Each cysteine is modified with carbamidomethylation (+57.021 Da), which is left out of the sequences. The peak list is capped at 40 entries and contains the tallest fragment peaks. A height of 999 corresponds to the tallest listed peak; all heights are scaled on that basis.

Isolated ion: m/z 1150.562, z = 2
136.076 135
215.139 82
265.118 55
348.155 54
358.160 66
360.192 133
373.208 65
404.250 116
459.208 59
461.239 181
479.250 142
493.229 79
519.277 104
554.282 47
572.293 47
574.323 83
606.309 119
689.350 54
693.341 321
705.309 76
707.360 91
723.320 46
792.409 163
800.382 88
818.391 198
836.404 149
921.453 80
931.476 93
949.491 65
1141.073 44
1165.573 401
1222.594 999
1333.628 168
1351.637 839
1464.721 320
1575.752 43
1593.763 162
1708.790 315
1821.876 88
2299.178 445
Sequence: LTYTLDEIEGPFEVSSDGTVK
Confidence: 0.99
Molecular formula: C102H158N22O38 | Share of listed intensity explained: 87% | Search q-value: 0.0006
Assigned peaks:
136.076  immonium Y
215.139  b(2)
265.118  TY internal
358.160  LDE internal
360.192  b(3)-18
404.250  y(4)
459.208  TLDE internal
461.239  b(4)-18
479.250  b(4)
493.229  YTLD internal
519.277  y(5)
574.323  b(5)-18
606.309  y(6)
689.350  b(6)-18
693.341  y(7)
707.360  b(6)
792.409  y(8)
818.391  b(7)-18
836.404  b(7)
921.453  y(9)
931.476  b(8)-18
949.491  b(8)
1165.573  y(11)
1222.594  y(12)
1333.628  y(13)-18
1351.637  y(13)
1464.721  y(14)
1575.752  y(15)-18
1593.763  y(15)
1708.790  y(16)
1821.876  y(17)

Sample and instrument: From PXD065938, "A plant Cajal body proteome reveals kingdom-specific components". Sample: Nicotiana benthamiana. Sample conditions: material: leaf nuclear fractions and isolated Cajal bodies; extract: fluorescence-activated sorted nuclei and particles, crosslink reversed; method: label-free, Orbitrap Exploris 480, top20 HCD; pooled peak list. The digesting enzyme was trypsin. Fragments with a clear isotope pattern were recalculated as singly charged ions.